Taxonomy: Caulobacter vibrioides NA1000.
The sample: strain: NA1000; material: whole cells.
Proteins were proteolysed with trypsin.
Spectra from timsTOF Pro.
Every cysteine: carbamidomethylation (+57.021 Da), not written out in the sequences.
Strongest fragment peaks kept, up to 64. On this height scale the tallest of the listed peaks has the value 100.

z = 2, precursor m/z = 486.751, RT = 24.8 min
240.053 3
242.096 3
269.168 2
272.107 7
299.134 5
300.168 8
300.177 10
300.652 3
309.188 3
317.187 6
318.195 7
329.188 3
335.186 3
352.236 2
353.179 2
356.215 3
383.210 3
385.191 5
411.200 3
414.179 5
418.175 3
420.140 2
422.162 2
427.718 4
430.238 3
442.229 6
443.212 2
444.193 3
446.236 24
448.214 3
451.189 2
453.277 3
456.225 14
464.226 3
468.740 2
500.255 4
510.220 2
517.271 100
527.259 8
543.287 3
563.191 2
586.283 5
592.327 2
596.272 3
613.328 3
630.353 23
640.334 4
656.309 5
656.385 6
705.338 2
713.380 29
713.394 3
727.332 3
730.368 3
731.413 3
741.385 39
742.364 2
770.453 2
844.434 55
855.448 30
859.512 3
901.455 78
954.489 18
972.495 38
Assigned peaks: 242.096: b3-H2O, 272.107: int GMT(-h2o), 300.168: y3-NH3, 317.187: y3, 385.191: int GMT(-h2o)L, 442.229: y9-H2O^2, 446.236: y4, 456.225: b5, 517.271: y5, 527.259: b6, 613.328: y6-NH3, 630.353: y6, 656.309: b7, 713.394: y7, 727.332: b8, 844.434: y8, 901.455: y9, 972.495: precursor
Assignment: AGMT(-h2o)LAEAAR - strong
PTMs: dehydration on T4 | Chemical formula: C40H69N13O13S | Matched intensity: 61% | Bonds covered: 8 of 9 | Protein: Histidinol-phosphate aminotransferase 2 (hisC2, Q9A5B6)